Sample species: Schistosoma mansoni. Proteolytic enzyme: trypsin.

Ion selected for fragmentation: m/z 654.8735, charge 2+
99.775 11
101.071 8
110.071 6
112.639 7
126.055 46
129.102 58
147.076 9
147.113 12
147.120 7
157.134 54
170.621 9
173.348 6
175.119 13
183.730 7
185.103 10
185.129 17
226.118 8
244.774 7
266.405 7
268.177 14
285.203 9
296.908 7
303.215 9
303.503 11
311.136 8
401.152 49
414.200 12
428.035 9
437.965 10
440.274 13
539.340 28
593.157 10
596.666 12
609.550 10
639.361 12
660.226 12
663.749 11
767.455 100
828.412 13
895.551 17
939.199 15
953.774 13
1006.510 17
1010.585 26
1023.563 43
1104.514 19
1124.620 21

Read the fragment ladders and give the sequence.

Converting the precursor at m/z 654.8735 (2+) to neutral mass gives 1307.732 Da.

y ladder, read from the C-terminal end, beginning with water plus a proton (19.018):
y1 147.113: +128.095 = K
y2 303.215: +156.102 = R
y3 440.274: +137.059 = H
y4 539.340: +99.066 = V
y6 767.455: +228.115 = a gap that may be D + L/I, or E + V (this step gives no order)
y7 895.551: +128.096 = K
y8 1010.585: +115.034 = D
y9 1124.620: +114.035 = N
End of the y ladder to MH+: 184.12 = a gap that may be A + L/I (this step gives no order)

From the N-terminus, the b series, with one proton (1.007) as its origin:
b2 185.129: +184.122 = a gap that may be A + L/I (this step gives no order)
b4 414.200: +229.071 = a gap that may be D + N (this step gives no order)

Sequence with mass gaps: <gap 184.122>NDK<gap 228.115>VHRK.

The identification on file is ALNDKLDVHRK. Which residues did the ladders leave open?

184.122 = AL (calculated 184.121)
228.115 = LD (calculated 228.111)
Whole peptide: calculated 1307.731 Da, measured 1307.732.

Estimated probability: 99%
Marked peaks:
767.455 → y6
129.102 → y1-H2O
157.134 → a2
539.340 → y4
1010.585 → y8
1124.620 → y9
185.129 → b2
895.551 → y7
440.274 → y3
147.113 → y1
414.200 → b4
285.203 → y2-H2O
303.215 → y2
110.071 → imm. H